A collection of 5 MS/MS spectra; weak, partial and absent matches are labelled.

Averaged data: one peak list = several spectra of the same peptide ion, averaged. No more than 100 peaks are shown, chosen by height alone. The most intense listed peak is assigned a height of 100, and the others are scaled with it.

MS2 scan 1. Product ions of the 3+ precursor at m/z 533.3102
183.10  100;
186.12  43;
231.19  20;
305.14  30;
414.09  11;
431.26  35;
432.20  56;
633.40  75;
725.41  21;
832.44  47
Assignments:
| m/z | ion |
|---|---|
| 305.14 | y(3) +ASK |
| 633.40 | y(7) |
| 832.44 | y(10) +AGA |
| 431.26 | y(5)-H2O |
Assignment: LVPLLTEAGAIAGSASK
Match probability: 0.60
Could also be: something else 0.40

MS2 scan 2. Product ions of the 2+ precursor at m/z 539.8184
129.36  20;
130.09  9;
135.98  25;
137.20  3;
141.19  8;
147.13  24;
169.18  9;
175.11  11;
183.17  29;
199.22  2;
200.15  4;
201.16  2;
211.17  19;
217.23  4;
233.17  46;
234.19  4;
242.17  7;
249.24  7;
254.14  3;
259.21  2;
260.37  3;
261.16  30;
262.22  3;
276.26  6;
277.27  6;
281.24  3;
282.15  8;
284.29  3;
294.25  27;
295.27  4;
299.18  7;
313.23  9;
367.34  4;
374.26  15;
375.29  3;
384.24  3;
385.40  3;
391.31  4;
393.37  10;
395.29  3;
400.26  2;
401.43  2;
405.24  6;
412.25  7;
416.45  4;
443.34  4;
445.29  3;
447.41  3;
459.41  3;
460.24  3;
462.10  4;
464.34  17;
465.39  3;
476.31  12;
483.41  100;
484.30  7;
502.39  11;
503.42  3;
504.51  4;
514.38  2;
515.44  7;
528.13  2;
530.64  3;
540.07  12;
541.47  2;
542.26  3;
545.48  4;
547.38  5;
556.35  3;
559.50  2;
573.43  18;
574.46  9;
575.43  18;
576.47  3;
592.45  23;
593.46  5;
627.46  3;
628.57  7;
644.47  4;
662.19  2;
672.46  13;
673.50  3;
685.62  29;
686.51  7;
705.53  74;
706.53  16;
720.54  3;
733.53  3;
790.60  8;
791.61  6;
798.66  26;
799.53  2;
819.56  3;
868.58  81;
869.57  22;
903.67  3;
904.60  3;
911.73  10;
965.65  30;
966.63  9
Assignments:
| m/z | ion |
|---|---|
| 147.13 | y(1) +K |
| 294.25 | y(2) +F |
| 393.37 | y(3) +V |
| 464.34 | y(4) +A |
| 592.45 | y(5) +Q |
| 705.53 | y(6) +L |
| 868.58 | y(7) +Y |
| 965.65 | y(8) +P |
| 483.41 | y(8)++ |
| 211.17 | b(2) +LP |
| 374.26 | b(3) +Y |
| 130.09 | y(1)-NH3 |
| 276.26 | y(2)-H2O |
| 277.27 | y(2)-NH3 |
| 575.43 | y(5)-NH3 |
| 183.17 | a(2) |
| 459.41 | a(4) |
| 465.39 | y(4) isotope |
| 576.47 | y(5)-NH3 isotope |
| 593.46 | y(5) isotope |
| 706.53 | y(6) isotope |
| 869.57 | y(7) isotope |
| 966.63 | y(8) isotope |
Assignment: LPYLQAVFK
Match probability: 0.99
Mods: none; Bond coverage: 8 of 8

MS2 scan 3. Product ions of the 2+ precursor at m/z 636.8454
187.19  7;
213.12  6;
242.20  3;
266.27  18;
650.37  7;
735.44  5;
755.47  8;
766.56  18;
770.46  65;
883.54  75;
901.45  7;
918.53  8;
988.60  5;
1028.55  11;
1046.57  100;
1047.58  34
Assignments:
| m/z | ion |
|---|---|
| 770.46 | y(6) |
| 883.54 | y(7) +L |
| 1046.57 | y(8) +Y |
| 266.27 | y(2)-H2O |
| 1028.55 | y(8)-H2O |
| 1047.58 | y(8) isotope |
Assignment: LLYLEDELHK
Match probability: 0.90
Mods: none; Bond coverage: 3 of 9

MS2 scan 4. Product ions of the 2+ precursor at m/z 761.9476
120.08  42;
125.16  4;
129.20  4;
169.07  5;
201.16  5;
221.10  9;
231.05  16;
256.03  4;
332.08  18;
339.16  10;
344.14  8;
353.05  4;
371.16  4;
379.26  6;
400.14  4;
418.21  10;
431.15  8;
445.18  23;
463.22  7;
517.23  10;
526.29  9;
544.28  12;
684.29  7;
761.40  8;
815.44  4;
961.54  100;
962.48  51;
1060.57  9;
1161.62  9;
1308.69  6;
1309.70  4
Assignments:
| m/z | ion |
|---|---|
| 418.21 | y(4) |
| 961.54 | y(9) |
| 1060.57 | y(10) +V |
| 1161.62 | y(11) +T |
| 1308.69 | y(12) +F |
| 463.22 | b(4) |
| 129.20 | y(1)-H2O |
| 400.14 | y(4)-H2O |
| 344.14 | b(3)-H2O |
| 445.18 | b(4)-H2O |
| 544.28 | b(5)-H2O |
| 120.08 | immonium F |
| 962.48 | y(9) isotope |
| 1309.70 | y(12) isotope |
Assignment: LTFTVPSLVFSALK
Match probability: 0.90
Mods: none; Bond coverage: 5 of 13

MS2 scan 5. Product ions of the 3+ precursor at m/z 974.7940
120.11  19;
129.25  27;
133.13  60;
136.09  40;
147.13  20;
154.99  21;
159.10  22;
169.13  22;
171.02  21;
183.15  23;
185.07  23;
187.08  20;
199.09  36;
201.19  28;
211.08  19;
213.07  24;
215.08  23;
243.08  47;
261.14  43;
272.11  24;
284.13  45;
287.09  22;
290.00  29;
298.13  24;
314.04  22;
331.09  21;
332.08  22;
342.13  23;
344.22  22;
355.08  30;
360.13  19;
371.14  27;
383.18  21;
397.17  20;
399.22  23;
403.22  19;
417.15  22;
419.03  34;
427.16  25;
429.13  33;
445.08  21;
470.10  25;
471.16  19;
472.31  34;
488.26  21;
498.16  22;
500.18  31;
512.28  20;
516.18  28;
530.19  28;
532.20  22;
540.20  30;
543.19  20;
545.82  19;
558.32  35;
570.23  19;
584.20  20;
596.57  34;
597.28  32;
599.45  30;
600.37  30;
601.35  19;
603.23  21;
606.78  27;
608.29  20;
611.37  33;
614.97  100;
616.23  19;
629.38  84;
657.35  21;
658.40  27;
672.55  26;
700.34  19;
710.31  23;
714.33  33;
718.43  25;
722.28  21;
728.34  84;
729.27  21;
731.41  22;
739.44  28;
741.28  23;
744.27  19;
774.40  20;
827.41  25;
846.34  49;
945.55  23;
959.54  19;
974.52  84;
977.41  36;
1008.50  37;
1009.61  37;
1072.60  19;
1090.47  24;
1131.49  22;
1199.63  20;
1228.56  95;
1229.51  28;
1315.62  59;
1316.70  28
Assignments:
| m/z | ion |
|---|---|
| 147.13 | y(1) +K |
| 261.14 | y(2) +N |
| 360.13 | y(3) +V |
| 488.26 | y(4) +Q |
| 603.23 | y(5) +D |
| 731.41 | y(6) +Q |
| 846.34 | y(7) +D |
| 945.55 | y(8) +V |
| 1131.49 | y(10) +DA |
| 1228.56 | y(11) +P |
| 614.97 | y(11)++ |
| 1315.62 | y(12) +S |
| 658.40 | y(12)++ |
| 543.19 | b(5) |
| 977.41 | b(9) |
| 1090.47 | b(10) +L |
| 243.08 | y(2)-H2O |
| 714.33 | y(6)-NH3 |
| 284.13 | b(3)-NH3 |
| 397.17 | b(4)-NH3 |
| 1072.60 | b(10)-H2O |
| 136.09 | immonium Y |
| 1229.51 | y(11) isotope |
| 1316.70 | y(12) isotope |
Assignment: QATLETLGYLC(cam)EEVSPDAVDQDQVNK
Match probability: 0.99
Mods: carbamidomethylation on C11; Bond coverage: 14 of 25

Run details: Organism of origin: Zea mays. Ions fragmented via HCD. Low-resolution MS/MS; allow 0.5 m/z on fragment masses.